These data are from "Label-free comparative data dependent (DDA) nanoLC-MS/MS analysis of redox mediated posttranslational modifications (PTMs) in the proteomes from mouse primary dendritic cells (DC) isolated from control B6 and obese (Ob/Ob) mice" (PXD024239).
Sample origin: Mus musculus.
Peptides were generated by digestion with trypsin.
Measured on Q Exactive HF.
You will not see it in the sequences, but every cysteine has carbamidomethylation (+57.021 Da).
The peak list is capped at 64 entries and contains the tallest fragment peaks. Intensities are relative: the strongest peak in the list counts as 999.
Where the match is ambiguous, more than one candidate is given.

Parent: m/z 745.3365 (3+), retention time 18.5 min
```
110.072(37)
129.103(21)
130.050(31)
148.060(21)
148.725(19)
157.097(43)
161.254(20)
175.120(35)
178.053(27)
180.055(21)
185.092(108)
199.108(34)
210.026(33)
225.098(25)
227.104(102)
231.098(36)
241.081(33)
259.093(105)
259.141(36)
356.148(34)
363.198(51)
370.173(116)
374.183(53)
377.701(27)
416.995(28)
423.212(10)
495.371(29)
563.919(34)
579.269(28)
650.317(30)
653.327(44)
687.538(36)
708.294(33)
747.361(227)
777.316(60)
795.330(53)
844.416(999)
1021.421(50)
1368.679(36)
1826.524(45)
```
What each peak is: y1 +R = 175.120; y3 +ST = 363.198; y5 +TD = 579.269; y6 +A = 650.317; y7 +P = 747.361; y7++ = 374.183; y8 +P = 844.416; b2 +HS = 225.098; b7 = 708.294; b8 +S = 795.330; b10 +PE = 1021.421; y2-NH3 = 259.141; b8-H2O = 777.316; int. SP-CO = 157.097; int. SP = 185.092; int. PE-CO = 199.108; int. PE = 227.104; int. EE-CO = 231.098; int. EE-H2O = 241.081; int. EE = 259.093; int. PSGQ = 370.173; immonium H = 110.072
ID: HSPEEGASPEPSGQPPATDSTR
How sure: good, 90%
PTMs: none | Monoisotopic mass: 2232.9883 Da | Cleavages seen: 10 of 21 | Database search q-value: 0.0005 | From protein: Extended synaptotagmin-1 (Esyt1, Q3U7R1) | Neutral mass: 2232.988 Da